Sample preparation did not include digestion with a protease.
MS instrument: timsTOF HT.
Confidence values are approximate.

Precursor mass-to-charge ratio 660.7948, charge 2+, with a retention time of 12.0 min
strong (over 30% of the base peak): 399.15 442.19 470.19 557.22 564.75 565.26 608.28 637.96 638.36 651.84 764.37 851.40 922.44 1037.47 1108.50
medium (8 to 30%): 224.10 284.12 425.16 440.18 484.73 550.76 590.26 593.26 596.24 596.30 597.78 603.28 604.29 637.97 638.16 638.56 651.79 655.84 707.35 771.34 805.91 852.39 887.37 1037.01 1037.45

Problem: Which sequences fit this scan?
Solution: DPADASGTRWASS (0.99)

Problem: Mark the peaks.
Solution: y6+ 707.35, y7+ 764.37, y8+ 851.40, y9+ 922.44, y10+ 1037.47, y11+ 1108.50, y12++ 603.28, b3+ 284.12, b4+ 399.15, b5+ 470.19, b6+ 557.22, b11++ 564.75, b12++ 608.28, a5+ 442.19, precursor-H2O++ 651.79